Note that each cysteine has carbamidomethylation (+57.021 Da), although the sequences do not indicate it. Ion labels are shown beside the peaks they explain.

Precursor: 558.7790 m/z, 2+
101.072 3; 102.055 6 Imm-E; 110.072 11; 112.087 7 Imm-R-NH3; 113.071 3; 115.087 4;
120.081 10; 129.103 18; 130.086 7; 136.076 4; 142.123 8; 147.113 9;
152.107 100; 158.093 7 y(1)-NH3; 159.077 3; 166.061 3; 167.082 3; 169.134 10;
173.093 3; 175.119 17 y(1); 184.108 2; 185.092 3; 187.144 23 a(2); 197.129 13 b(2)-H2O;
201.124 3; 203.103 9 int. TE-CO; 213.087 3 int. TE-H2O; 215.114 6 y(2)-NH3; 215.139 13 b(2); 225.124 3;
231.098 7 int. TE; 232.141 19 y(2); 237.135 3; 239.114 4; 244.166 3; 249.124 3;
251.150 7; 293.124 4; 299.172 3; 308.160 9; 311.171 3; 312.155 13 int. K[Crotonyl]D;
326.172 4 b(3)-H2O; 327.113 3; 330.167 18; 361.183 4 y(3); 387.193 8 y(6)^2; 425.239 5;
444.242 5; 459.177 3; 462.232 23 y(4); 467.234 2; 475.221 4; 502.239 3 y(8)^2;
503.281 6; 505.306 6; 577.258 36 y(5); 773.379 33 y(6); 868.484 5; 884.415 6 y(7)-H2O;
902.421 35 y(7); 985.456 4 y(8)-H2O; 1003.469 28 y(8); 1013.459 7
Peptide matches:
- ITEK[Crotonyl]DTEGR (prob. 90%)
Mods: crotonylation on K4
Formula: C46H77N13O19
Mass error: -2.2 ppm
Intensity explained: 51%
Backbone bonds with an ion: 8 of 8
Stretches of unproven order: none

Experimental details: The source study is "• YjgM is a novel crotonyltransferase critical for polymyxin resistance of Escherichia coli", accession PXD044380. Sample species: Escherichia coli. Digestion of the proteins employed trypsin. Fragmentation by HCD; spectra measured on Q Exactive.